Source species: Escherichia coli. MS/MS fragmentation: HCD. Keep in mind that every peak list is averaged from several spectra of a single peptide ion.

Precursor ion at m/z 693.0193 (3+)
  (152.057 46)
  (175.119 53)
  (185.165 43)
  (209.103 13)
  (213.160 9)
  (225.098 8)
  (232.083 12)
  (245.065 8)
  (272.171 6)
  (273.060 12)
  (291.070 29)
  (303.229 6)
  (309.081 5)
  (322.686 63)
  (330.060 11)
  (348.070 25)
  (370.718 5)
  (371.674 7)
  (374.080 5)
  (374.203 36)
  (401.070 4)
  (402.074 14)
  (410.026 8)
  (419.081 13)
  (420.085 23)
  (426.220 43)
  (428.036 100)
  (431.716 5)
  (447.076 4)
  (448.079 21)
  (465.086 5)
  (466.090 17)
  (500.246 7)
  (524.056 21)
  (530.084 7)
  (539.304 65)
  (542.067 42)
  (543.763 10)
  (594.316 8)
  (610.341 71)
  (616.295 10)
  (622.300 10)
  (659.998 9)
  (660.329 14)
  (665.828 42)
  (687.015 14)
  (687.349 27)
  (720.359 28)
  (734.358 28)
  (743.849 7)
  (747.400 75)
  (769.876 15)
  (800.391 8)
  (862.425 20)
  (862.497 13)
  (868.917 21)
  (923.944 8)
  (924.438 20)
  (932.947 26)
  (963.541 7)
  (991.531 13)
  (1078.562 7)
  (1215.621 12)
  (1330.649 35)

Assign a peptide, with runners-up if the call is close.
VIQHIRDESHDHAIGGHR (0.99)

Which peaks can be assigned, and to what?
* 175.119 = y1
* 426.220 = y4
* 539.304 = y5
* 610.341 = y6
* 747.400 = y7
* 374.203 = y7++
* 862.425 = y8
* 431.716 = y8++
* 500.246 = y9++
* 543.763 = y10++
* 743.849 = y13++
* 800.391 = y14++
* 868.917 = y15++
* 932.947 = y16++
* 622.300 = y16+++
* 659.998 = y17+++
* 213.160 = b2
* 991.531 = b8
* 1078.562 = b9
* 1215.621 = b10
* 1330.649 = b11
* 665.828 = b11++
* 734.358 = b12++
* 769.876 = b13++
* 923.944 = y16-H2O++
* 924.438 = y16-NH3++
* 185.165 = a2
* 963.541 = a8
* 687.015 = p-H2O+++
* 687.349 = p-NH3+++
* 209.103 = int HA
* 225.098 = int SH
* 660.329 = y17+++ isotope